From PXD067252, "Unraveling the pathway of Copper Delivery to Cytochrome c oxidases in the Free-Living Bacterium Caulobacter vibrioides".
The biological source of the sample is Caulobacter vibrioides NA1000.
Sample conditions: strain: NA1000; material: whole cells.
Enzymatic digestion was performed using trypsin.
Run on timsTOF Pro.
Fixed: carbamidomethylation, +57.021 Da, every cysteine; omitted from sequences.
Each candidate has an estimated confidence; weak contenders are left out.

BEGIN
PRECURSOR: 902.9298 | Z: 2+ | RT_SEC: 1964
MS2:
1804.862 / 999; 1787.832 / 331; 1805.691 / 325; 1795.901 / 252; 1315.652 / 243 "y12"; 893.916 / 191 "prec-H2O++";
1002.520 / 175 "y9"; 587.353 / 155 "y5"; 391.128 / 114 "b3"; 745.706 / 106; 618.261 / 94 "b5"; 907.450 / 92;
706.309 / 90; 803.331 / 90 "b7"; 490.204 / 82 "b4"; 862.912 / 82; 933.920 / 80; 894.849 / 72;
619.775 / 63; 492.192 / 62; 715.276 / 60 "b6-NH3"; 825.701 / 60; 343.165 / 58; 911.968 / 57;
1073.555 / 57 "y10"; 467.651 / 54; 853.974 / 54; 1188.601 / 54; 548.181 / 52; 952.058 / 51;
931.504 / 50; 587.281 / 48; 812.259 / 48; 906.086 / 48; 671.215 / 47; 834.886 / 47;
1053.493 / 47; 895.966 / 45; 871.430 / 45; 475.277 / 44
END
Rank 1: M(+15.99)ENVQNAAQSELEAVR
Estimated confidence: 0.90
Modified residues: oxidation on M1 | Theoretical neutral mass: 1803.8421 Da | Bond coverage: 6 of 15 | Protein: Regulatory protein VirG (CCNA_01240, A0A0H3C6V8) | Location: 1-16 | Measured neutral mass: 1803.845 Da | Residues the ladder does not order: M1-N3, A8-E11, L12-R16